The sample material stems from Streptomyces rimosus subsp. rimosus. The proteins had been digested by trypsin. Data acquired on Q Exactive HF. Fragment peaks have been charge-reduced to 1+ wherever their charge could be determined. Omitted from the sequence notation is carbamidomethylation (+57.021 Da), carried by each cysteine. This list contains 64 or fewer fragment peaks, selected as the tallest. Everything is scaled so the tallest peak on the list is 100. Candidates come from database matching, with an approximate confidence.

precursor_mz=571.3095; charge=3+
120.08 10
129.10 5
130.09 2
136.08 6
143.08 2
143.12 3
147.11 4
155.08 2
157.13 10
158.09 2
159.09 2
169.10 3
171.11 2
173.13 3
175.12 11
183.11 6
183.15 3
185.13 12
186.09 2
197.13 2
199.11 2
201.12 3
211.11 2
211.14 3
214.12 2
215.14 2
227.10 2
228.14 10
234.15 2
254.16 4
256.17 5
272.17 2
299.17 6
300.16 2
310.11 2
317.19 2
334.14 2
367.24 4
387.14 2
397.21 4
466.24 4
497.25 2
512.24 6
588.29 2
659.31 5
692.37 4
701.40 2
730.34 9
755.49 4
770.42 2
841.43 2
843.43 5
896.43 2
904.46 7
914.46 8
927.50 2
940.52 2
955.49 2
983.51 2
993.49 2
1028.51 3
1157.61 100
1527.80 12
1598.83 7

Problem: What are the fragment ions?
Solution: 175.12 (y_1 +R); 317.19 (y_3 +AA); 692.37 (y_6 +FVE); 904.46 (y_8 +PD); 1157.61 (y_10 +PR); 1527.80 (y_14); 1598.83 (y_15 +A); 185.13 (b_2 +LA); 256.17 (b_3 +A); 158.09 (y_1-NH3); 157.13 (a_2); 143.08 (int. AA); 214.12 (int. AAA); 397.21 (int. ALDP); 466.24 (int. DPRP); 659.31 (int. PDFVEA); 120.08 (F immonium)

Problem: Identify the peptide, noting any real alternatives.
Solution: LAAALDPRPDFVEAAR
Match probability: 99%

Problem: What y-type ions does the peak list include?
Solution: y1, y3, y6, y8, y10, y14 and y15.